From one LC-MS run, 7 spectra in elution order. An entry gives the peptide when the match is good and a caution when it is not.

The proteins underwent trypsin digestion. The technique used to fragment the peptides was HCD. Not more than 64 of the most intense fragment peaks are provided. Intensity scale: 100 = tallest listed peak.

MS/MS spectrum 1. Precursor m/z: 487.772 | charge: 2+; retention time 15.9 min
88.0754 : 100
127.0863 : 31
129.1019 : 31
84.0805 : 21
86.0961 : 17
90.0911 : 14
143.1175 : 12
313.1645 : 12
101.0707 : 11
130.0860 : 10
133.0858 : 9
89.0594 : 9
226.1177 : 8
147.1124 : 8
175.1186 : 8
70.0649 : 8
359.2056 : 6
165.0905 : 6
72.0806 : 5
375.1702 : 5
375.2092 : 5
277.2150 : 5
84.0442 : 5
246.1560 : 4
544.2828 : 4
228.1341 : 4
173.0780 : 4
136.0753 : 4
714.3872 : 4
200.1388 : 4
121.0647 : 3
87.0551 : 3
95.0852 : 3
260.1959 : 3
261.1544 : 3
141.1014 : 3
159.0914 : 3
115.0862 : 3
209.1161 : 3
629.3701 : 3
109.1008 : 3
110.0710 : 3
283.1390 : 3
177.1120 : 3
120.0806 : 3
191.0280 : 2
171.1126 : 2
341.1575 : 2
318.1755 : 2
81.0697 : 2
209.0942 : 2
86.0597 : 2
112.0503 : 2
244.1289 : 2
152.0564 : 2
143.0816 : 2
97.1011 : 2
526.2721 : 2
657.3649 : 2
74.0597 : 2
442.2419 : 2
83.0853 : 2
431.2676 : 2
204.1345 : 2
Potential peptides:
- (+57.02)-RGSVSLGNK: 35%
Peaks accounted for:
88.0754 : 100 unassigned
127.0863 : 31 unassigned
129.1019 : 31 y(1)-H2O
84.0805 : 21 imm K-NH3
86.0961 : 17 imm L/I
90.0911 : 14 unassigned
143.1175 : 12 unassigned
313.1645 : 12 unassigned
101.0707 : 11 unassigned
130.0860 : 10 y(1)-NH3
133.0858 : 9 unassigned
89.0594 : 9 unassigned
226.1177 : 8 unassigned
147.1124 : 8 y(1)
175.1186 : 8 unassigned
70.0649 : 8 unassigned
359.2056 : 6 unassigned
165.0905 : 6 unassigned
72.0806 : 5 imm V
375.1702 : 5 unassigned
375.2092 : 5 unassigned
277.2150 : 5 unassigned
84.0442 : 5 unassigned
246.1560 : 4 unassigned
544.2828 : 4 b(5)
228.1341 : 4 unassigned
173.0780 : 4 unassigned
136.0753 : 4 unassigned
714.3872 : 4 b(7)
200.1388 : 4 unassigned
121.0647 : 3 unassigned
87.0551 : 3 imm N
95.0852 : 3 unassigned
260.1959 : 3 unassigned
261.1544 : 3 y(2)
141.1014 : 3 unassigned
159.0914 : 3 unassigned
115.0862 : 3 unassigned
209.1161 : 3 unassigned
629.3701 : 3 a(6)
109.1008 : 3 unassigned
110.0710 : 3 unassigned
283.1390 : 3 unassigned
177.1120 : 3 unassigned
120.0806 : 3 unassigned
191.0280 : 2 unassigned
171.1126 : 2 unassigned
341.1575 : 2 b(3)-NH3
318.1755 : 2 y(3)
81.0697 : 2 unassigned
209.0942 : 2 unassigned
86.0597 : 2 unassigned
112.0503 : 2 unassigned
244.1289 : 2 y(2)-NH3
152.0564 : 2 unassigned
143.0816 : 2 unassigned
97.1011 : 2 unassigned
526.2721 : 2 b(5)-H2O
657.3649 : 2 b(6)
74.0597 : 2 unassigned
442.2419 : 2 unassigned
83.0853 : 2 unassigned
431.2676 : 2 unassigned
204.1345 : 2 unassigned

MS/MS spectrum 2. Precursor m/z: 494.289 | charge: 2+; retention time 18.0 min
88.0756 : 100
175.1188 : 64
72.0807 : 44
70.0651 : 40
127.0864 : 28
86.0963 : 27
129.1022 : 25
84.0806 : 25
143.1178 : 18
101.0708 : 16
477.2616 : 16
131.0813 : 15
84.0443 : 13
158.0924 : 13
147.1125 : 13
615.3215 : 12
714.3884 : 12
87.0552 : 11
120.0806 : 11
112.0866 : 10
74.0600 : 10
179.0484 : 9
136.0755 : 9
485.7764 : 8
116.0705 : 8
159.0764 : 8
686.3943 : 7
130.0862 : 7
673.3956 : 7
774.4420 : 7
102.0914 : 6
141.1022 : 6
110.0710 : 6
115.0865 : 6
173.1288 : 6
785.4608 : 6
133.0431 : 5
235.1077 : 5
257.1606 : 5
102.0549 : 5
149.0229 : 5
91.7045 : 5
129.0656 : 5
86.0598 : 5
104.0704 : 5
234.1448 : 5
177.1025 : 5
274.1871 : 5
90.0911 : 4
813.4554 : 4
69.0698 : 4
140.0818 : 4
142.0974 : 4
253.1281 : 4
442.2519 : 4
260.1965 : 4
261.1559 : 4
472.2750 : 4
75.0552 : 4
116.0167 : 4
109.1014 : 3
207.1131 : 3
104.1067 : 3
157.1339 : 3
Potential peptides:
- (+57.02)-RTSVNVVR: 50%
Peaks accounted for:
88.0756 : 100 unassigned
175.1188 : 64 y(1)
72.0807 : 44 imm V
70.0651 : 40 unassigned
127.0864 : 28 unassigned
86.0963 : 27 unassigned
129.1022 : 25 unassigned
84.0806 : 25 unassigned
143.1178 : 18 unassigned
101.0708 : 16 unassigned
477.2616 : 16 unassigned
131.0813 : 15 unassigned
84.0443 : 13 unassigned
158.0924 : 13 y(1)-NH3
147.1125 : 13 unassigned
615.3215 : 12 b(5)
714.3884 : 12 b(6)
87.0552 : 11 imm N
120.0806 : 11 unassigned
112.0866 : 10 imm R-NH3
74.0600 : 10 imm T
179.0484 : 9 unassigned
136.0755 : 9 unassigned
485.7764 : 8 prec-NH3++
116.0705 : 8 unassigned
159.0764 : 8 unassigned
686.3943 : 7 a(6)
130.0862 : 7 unassigned
673.3956 : 7 y(6)
774.4420 : 7 y(7)
102.0914 : 6 unassigned
141.1022 : 6 unassigned
110.0710 : 6 unassigned
115.0865 : 6 unassigned
173.1288 : 6 unassigned
785.4608 : 6 a(7)
133.0431 : 5 unassigned
235.1077 : 5 unassigned
257.1606 : 5 y(2)-NH3
102.0549 : 5 unassigned
149.0229 : 5 unassigned
91.7045 : 5 unassigned
129.0656 : 5 unassigned
86.0598 : 5 unassigned
104.0704 : 5 unassigned
234.1448 : 5 unassigned
177.1025 : 5 unassigned
274.1871 : 5 y(2)
90.0911 : 4 unassigned
813.4554 : 4 b(7)
69.0698 : 4 unassigned
140.0818 : 4 unassigned
142.0974 : 4 unassigned
253.1281 : 4 unassigned
442.2519 : 4 unassigned
260.1965 : 4 unassigned
261.1559 : 4 unassigned
472.2750 : 4 unassigned
75.0552 : 4 unassigned
116.0167 : 4 unassigned
109.1014 : 3 unassigned
207.1131 : 3 unassigned
104.1067 : 3 unassigned
157.1339 : 3 unassigned

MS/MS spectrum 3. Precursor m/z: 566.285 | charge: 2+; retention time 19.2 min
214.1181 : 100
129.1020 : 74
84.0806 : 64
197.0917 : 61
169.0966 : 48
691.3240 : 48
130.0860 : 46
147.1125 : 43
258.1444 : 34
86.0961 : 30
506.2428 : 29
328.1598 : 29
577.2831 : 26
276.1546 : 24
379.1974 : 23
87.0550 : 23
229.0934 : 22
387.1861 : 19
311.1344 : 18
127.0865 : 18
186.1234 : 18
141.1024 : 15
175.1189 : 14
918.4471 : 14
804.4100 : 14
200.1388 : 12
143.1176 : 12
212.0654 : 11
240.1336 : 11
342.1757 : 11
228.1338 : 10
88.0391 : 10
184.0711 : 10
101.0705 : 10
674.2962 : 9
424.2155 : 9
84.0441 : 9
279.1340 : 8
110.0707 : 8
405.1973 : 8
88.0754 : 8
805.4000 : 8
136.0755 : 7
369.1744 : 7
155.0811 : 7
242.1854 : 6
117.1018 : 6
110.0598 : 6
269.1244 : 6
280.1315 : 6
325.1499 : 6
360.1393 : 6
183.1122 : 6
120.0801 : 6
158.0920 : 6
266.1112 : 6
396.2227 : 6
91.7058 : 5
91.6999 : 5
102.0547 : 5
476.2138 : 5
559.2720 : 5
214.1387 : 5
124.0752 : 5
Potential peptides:
- VNNLNATEEK: 99%
Peaks accounted for:
214.1181 : 100 b(2)
129.1020 : 74 y(1)-H2O
84.0806 : 64 imm K-NH3
197.0917 : 61 b(2)-NH3
169.0966 : 48 unassigned
691.3240 : 48 y(6)
130.0860 : 46 y(1)-NH3
147.1125 : 43 y(1)
258.1444 : 34 y(2)-H2O
86.0961 : 30 imm L/I
506.2428 : 29 y(4)
328.1598 : 29 b(3)
577.2831 : 26 y(5)
276.1546 : 24 y(2)
379.1974 : 23 unassigned
87.0550 : 23 imm N
229.0934 : 22 int NN
387.1861 : 19 y(3)-H2O
311.1344 : 18 b(3)-NH3
127.0865 : 18 unassigned
186.1234 : 18 a(2)
141.1024 : 15 unassigned
175.1189 : 14 unassigned
918.4471 : 14 y(8)
804.4100 : 14 y(7)
200.1388 : 12 int NL-CO
143.1176 : 12 unassigned
212.0654 : 11 unassigned
240.1336 : 11 unassigned
342.1757 : 11 int NNL
228.1338 : 10 int NL
88.0391 : 10 unassigned
184.0711 : 10 unassigned
101.0705 : 10 unassigned
674.2962 : 9 y(6)-NH3
424.2155 : 9 b(4)-NH3
84.0441 : 9 imm E-H2O
279.1340 : 8 unassigned
110.0707 : 8 unassigned
405.1973 : 8 y(3)
88.0754 : 8 unassigned
805.4000 : 8 unassigned
136.0755 : 7 unassigned
369.1744 : 7 unassigned
155.0811 : 7 unassigned
242.1854 : 6 unassigned
117.1018 : 6 unassigned
110.0598 : 6 unassigned
269.1244 : 6 unassigned
280.1315 : 6 unassigned
325.1499 : 6 unassigned
360.1393 : 6 int TEE
183.1122 : 6 unassigned
120.0801 : 6 unassigned
158.0920 : 6 unassigned
266.1112 : 6 unassigned
396.2227 : 6 unassigned
91.7058 : 5 unassigned
91.6999 : 5 unassigned
102.0547 : 5 imm E
476.2138 : 5 unassigned
559.2720 : 5 y(5)-H2O
214.1387 : 5 unassigned
124.0752 : 5 unassigned

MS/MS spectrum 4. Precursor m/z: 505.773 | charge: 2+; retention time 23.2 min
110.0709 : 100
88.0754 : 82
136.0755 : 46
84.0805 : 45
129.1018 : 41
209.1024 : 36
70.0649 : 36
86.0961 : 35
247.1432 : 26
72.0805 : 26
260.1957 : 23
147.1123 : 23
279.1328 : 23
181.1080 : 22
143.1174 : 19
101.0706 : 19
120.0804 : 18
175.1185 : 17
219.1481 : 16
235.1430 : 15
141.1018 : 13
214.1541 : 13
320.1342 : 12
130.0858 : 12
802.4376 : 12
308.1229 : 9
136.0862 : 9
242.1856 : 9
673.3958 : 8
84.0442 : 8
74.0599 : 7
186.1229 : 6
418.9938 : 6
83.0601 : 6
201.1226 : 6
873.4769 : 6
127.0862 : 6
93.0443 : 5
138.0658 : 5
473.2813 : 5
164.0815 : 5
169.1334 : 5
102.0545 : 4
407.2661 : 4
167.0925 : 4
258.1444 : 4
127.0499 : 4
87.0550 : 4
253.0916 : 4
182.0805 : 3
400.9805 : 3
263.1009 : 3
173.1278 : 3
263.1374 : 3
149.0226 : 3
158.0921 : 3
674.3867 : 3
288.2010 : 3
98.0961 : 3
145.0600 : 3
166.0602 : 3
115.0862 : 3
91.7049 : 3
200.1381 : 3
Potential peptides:
- HAESIANIR: 90%
Peaks accounted for:
110.0709 : 100 imm H
88.0754 : 82 unassigned
136.0755 : 46 unassigned
84.0805 : 45 unassigned
129.1018 : 41 unassigned
209.1024 : 36 b(2)
70.0649 : 36 unassigned
86.0961 : 35 imm L/I
247.1432 : 26 unassigned
72.0805 : 26 unassigned
260.1957 : 23 unassigned
147.1123 : 23 unassigned
279.1328 : 23 unassigned
181.1080 : 22 a(2)
143.1174 : 19 unassigned
101.0706 : 19 unassigned
120.0804 : 18 unassigned
175.1185 : 17 y(1)
219.1481 : 16 unassigned
235.1430 : 15 unassigned
141.1018 : 13 unassigned
214.1541 : 13 unassigned
320.1342 : 12 b(3)-H2O
130.0858 : 12 unassigned
802.4376 : 12 y(7)
308.1229 : 9 unassigned
136.0862 : 9 unassigned
242.1856 : 9 unassigned
673.3958 : 8 y(6)
84.0442 : 8 imm E-H2O
74.0599 : 7 unassigned
186.1229 : 6 unassigned
418.9938 : 6 unassigned
83.0601 : 6 unassigned
201.1226 : 6 unassigned
873.4769 : 6 y(8)
127.0862 : 6 unassigned
93.0443 : 5 unassigned
138.0658 : 5 unassigned
473.2813 : 5 y(4)
164.0815 : 5 unassigned
169.1334 : 5 unassigned
102.0545 : 4 imm E
407.2661 : 4 unassigned
167.0925 : 4 unassigned
258.1444 : 4 unassigned
127.0499 : 4 unassigned
87.0550 : 4 imm N
253.0916 : 4 unassigned
182.0805 : 3 unassigned
400.9805 : 3 unassigned
263.1009 : 3 unassigned
173.1278 : 3 unassigned
263.1374 : 3 unassigned
149.0226 : 3 unassigned
158.0921 : 3 y(1)-NH3
674.3867 : 3 unassigned
288.2010 : 3 y(2)
98.0961 : 3 unassigned
145.0600 : 3 unassigned
166.0602 : 3 unassigned
115.0862 : 3 unassigned
91.7049 : 3 unassigned
200.1381 : 3 unassigned

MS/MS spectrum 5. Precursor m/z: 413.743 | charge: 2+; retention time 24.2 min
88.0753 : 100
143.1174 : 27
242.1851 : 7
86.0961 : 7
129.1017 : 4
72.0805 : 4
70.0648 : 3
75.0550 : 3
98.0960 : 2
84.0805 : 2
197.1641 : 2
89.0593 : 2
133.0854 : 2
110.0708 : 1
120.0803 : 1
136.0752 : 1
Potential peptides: not identified

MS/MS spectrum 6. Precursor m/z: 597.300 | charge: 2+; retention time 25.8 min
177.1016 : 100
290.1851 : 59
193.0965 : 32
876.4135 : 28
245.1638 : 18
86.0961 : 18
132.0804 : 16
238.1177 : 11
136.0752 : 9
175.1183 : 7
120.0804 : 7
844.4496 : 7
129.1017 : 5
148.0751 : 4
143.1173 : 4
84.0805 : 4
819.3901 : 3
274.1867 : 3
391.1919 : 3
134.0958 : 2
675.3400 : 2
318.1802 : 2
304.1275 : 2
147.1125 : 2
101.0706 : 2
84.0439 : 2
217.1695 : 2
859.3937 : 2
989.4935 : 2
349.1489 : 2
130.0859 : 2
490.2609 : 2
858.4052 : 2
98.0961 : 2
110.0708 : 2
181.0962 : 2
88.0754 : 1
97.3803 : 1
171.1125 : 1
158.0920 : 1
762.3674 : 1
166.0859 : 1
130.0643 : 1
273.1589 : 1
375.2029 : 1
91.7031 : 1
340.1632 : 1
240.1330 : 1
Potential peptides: no peptide assigned

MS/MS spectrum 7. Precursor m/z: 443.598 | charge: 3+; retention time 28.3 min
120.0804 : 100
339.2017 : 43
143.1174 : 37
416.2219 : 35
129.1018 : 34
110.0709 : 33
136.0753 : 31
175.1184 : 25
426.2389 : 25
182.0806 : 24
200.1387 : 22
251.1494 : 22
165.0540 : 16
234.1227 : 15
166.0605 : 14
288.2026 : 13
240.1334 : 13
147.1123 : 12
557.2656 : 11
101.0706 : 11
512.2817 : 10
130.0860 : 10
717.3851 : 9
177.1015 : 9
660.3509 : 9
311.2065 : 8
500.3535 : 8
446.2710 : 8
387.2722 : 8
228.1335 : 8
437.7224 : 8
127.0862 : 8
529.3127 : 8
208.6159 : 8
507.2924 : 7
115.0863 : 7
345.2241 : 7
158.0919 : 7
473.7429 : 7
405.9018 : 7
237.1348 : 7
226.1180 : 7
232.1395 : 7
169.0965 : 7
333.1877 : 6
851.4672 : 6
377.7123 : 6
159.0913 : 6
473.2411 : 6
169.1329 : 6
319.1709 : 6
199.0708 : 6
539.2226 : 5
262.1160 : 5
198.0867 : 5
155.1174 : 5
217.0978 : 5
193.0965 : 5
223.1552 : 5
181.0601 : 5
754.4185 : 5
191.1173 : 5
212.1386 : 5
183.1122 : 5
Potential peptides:
- IHVKPPQLPSGR: 99%
Peaks accounted for:
120.0804 : 100 unassigned
339.2017 : 43 int PQL
143.1174 : 37 unassigned
416.2219 : 35 y(4)
129.1018 : 34 unassigned
110.0709 : 33 imm H
136.0753 : 31 unassigned
175.1184 : 25 y(1)
426.2389 : 25 y(8)++
182.0806 : 24 unassigned
200.1387 : 22 unassigned
251.1494 : 22 b(2)
165.0540 : 16 unassigned
234.1227 : 15 unassigned
166.0605 : 14 unassigned
288.2026 : 13 unassigned
240.1334 : 13 unassigned
147.1123 : 12 unassigned
557.2656 : 11 unassigned
101.0706 : 11 imm Q
512.2817 : 10 y(5)-NH3
130.0860 : 10 unassigned
717.3851 : 9 unassigned
177.1015 : 9 unassigned
660.3509 : 9 unassigned
311.2065 : 8 unassigned
500.3535 : 8 unassigned
446.2710 : 8 unassigned
387.2722 : 8 unassigned
228.1335 : 8 unassigned
437.7224 : 8 unassigned
127.0862 : 8 unassigned
529.3127 : 8 y(5)
208.6159 : 8 y(4)++
507.2924 : 7 unassigned
115.0863 : 7 unassigned
345.2241 : 7 unassigned
158.0919 : 7 y(1)-NH3
473.7429 : 7 unassigned
405.9018 : 7 y(11)+++
237.1348 : 7 unassigned
226.1180 : 7 unassigned
232.1395 : 7 y(2)
169.0965 : 7 unassigned
333.1877 : 6 unassigned
851.4672 : 6 y(8)
377.7123 : 6 y(7)++
159.0913 : 6 unassigned
473.2411 : 6 unassigned
169.1329 : 6 unassigned
319.1709 : 6 y(3)
199.0708 : 6 unassigned
539.2226 : 5 unassigned
262.1160 : 5 unassigned
198.0867 : 5 unassigned
155.1174 : 5 unassigned
217.0978 : 5 unassigned
193.0965 : 5 unassigned
223.1552 : 5 a(2)
181.0601 : 5 unassigned
754.4185 : 5 y(7)
191.1173 : 5 unassigned
212.1386 : 5 unassigned
183.1122 : 5 unassigned